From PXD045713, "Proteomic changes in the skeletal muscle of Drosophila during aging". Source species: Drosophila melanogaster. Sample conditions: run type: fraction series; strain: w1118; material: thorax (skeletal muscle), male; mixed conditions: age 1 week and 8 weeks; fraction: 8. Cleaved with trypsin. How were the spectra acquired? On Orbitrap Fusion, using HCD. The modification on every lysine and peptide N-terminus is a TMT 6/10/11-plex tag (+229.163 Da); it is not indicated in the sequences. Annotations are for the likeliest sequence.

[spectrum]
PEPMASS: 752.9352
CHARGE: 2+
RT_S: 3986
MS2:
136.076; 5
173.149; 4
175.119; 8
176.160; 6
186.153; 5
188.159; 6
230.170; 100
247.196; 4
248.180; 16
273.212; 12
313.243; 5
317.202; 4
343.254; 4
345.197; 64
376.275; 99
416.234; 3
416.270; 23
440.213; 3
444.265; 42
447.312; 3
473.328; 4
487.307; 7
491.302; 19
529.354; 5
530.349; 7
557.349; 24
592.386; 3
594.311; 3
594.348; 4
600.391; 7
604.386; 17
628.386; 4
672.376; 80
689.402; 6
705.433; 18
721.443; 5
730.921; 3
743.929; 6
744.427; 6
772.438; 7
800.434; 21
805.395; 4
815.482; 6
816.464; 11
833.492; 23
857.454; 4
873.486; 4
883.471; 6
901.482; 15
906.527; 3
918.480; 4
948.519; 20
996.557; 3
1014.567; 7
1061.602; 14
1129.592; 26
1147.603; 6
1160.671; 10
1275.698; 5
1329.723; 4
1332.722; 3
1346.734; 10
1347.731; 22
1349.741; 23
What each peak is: 376.28 y1 +K; 491.30 y2 +D; 604.39 y3 +L; 705.43 y4 +T; 833.49 y5 +Q; 948.52 y6 +D; 1061.60 y7 +L; 1160.67 y8 +V; 345.20 b1 +D; 444.27 b2 +V; 557.35 b3 +L; 672.38 b4 +D; 800.43 b5 +Q; 901.48 b6 +T; 1014.57 b7 +L; 1129.59 b8 +D; 815.48 y5-H2O; 816.46 y5-NH3; 883.47 b6-H2O; 996.56 b7-H2O; 317.20 a1; 416.27 a2; 529.35 a3; 772.44 a5; 873.49 a6; 743.93 p-H2O++; 744.43 p-NH3++; 230.17 cleaved tag
Suggested sequence: DVLDQTLDK, probability 0.99
Mods: only the fixed ones
Cleavages seen: 8 of 8
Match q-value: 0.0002
Protein: Nucleosome-remodeling factor subunit NURF301 (E(bx), Q9W0T1)
Species: Drosophila melanogaster
Residues whose order the peaks leave open: none